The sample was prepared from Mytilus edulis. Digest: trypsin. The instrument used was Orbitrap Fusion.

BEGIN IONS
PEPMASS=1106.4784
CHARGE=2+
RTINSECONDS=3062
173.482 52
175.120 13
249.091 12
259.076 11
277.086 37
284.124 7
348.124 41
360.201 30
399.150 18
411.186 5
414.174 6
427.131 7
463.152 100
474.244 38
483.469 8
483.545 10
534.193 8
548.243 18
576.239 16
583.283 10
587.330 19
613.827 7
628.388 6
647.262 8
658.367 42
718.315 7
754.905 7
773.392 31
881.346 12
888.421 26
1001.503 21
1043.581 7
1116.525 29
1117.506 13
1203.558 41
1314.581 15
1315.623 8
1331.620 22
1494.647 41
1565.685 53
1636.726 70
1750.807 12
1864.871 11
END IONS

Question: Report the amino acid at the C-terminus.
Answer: R (arginine).

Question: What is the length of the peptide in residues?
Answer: 20 amino acid residues.

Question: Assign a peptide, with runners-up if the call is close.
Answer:
1. M(+15.99)EADIAAM(+31.99)QSDLDDALNGQR, fairly high, 90%

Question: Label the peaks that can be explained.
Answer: 175.120 y1, 249.091 a2, 259.076 b2-H2O, 277.086 b2, 284.124 b3-CH4SO, 348.124 b3, 360.201 y3, 399.150 b4-CH4SO, 463.152 b4, 474.244 y4, 548.243 a5, 576.239 b5, 587.330 y5, 658.367 y6, 718.315 b7, 773.392 y7, 881.346 b8, 888.421 y8, 1001.503 y9, 1116.525 y10, 1203.558 y11, 1314.581 y12-NH3, 1331.620 y12, 1494.647 y13, 1565.685 y14, 1636.726 y15

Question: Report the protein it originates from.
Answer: Paramyosin (MEDL_24660, A0A8S3RM96), residues 657 to 676.

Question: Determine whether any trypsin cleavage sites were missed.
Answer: Zero.

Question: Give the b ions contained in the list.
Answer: b2, b3, b4, b5, b7 and b8.